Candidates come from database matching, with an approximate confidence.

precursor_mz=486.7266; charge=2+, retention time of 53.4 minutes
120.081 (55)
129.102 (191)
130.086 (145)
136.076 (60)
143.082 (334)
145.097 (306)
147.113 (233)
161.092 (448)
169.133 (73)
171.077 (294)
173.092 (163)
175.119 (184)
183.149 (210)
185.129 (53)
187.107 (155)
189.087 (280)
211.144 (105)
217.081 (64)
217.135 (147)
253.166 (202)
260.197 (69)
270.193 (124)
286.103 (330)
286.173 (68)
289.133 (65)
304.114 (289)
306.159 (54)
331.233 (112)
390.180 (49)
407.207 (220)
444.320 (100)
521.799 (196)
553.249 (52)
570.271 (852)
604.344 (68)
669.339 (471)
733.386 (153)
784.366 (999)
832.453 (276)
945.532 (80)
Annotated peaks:
mz,ion
175.119,y1 +R
306.159,y2 +M
407.207,y3 +T
570.271,y4 +Y
669.339,y5 +V
784.366,y6 +D
189.087,b2 +ST
304.114,b3 +D
289.133,y2-NH3
390.180,y3-NH3
553.249,y4-NH3
171.077,b2-H2O
286.103,b3-H2O
161.092,a2
217.081,TD internal
136.076,Y immonium
Sequence: STDVYTMR - 0.99
Modified residues: none | Molecular formula: C40H65N11O15S | Precursor mass error: +0.4 ppm | Explained intensity: 57% | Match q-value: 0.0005 | Residues the ladder does not order: S1-T2

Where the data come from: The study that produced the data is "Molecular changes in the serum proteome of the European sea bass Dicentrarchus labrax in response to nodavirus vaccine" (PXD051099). Taxon: Dicentrarchus labrax. Conditions of this sample: material: blood serum. Protease for the digest: trypsin. The instrument used was Orbitrap Exploris 480.